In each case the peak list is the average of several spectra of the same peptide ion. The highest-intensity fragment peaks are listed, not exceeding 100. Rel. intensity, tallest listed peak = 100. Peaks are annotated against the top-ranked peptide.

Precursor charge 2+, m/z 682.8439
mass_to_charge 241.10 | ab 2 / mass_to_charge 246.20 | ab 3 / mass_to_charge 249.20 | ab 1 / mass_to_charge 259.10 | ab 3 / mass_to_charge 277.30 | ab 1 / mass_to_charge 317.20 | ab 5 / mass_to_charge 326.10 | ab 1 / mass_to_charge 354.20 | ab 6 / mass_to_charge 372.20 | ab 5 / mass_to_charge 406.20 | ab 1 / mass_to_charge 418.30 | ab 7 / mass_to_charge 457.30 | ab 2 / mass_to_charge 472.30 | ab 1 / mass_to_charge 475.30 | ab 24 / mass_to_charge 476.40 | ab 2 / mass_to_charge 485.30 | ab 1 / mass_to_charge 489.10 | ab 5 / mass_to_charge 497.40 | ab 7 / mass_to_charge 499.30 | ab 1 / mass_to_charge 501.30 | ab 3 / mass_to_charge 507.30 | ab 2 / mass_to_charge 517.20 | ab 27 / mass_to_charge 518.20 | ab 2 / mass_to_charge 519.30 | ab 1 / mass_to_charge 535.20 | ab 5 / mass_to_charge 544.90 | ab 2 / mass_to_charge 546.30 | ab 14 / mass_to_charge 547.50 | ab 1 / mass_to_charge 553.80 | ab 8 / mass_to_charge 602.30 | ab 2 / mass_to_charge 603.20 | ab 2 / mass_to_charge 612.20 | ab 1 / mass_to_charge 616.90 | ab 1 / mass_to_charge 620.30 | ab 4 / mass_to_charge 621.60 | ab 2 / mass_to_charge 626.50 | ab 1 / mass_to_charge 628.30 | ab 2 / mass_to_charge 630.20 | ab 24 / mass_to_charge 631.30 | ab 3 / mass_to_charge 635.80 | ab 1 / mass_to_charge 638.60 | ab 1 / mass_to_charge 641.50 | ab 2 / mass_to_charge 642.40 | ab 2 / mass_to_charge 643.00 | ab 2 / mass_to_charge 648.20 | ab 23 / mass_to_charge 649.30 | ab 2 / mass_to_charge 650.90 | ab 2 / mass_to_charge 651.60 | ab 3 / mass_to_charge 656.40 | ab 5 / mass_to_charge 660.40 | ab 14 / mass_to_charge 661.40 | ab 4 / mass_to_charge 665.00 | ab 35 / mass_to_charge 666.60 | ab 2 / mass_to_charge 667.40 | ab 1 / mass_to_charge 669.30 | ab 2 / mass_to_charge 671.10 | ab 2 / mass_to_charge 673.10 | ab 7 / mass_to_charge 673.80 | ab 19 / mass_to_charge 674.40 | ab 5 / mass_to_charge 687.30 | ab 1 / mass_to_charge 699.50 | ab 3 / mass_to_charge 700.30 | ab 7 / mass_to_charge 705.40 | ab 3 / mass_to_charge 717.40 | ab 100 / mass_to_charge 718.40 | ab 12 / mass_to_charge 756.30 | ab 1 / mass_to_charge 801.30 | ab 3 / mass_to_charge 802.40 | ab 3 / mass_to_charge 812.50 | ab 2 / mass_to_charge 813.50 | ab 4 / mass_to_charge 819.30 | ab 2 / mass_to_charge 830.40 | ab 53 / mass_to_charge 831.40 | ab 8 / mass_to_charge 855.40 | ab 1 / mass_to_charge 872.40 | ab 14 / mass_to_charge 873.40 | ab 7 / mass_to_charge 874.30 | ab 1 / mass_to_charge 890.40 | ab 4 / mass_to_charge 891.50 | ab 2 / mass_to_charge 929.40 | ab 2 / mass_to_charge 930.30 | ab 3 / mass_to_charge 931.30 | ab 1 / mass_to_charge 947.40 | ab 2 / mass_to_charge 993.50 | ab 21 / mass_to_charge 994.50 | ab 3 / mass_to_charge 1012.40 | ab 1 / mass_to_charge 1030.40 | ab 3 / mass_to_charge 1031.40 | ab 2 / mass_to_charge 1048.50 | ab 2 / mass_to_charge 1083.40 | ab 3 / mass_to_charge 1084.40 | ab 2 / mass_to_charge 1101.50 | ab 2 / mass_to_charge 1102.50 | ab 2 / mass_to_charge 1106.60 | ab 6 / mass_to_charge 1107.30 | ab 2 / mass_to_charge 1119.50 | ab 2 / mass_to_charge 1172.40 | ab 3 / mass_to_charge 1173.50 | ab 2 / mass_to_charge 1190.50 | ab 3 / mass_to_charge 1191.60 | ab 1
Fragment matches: 246.20 y2+, 259.10 b2+, 317.20 y3+, 354.20 b3-H2O+, 372.20 b3+, 418.30 y4+, 475.30 y5+, 476.40 y5+ isotope, 497.40 y10++, 517.20 b4-H2O+, 518.20 b4-H2O+ isotope, 535.20 b4+, 546.30 y6+, 553.80 y11++, 620.30 a5+, 630.20 b5-H2O+, 648.20 b5+, 649.30 b5+ isotope, 660.40 y7+, 661.40 y7+ isotope, 673.80 parent-H2O++, 700.30 y8-NH3+, 705.40 b6+, 717.40 y8+, 718.40 y8+ isotope, 801.30 b7-H2O+, 802.40 b7-NH3+, 813.50 y9-NH3+, 830.40 y9+, 831.40 y9+ isotope, 872.40 b8-H2O+, 890.40 b8+, 891.50 b8+ isotope, 993.50 y10+, 994.50 y10+ isotope, 1030.40 b10-H2O+, 1106.60 y11+, 1190.50 b12+, 1191.60 b12+ isotope
Top candidate: EELYLGNAGTAAR
Match confidence: 0.99
Alternative assignments: -
Formula: C58H93N17O21
Calculated mass: 1363.6732 Da
Matched intensity: 74%
From protein: Pentafunctional AROM polypeptide (aro1, Q9P7R0)
Species: Schizosaccharomyces pombe
Order not fixed by the main ion series: none

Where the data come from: Derived from Schizosaccharomyces pombe. These are CID spectra. Fragment m/z values are accurate only to about 0.5.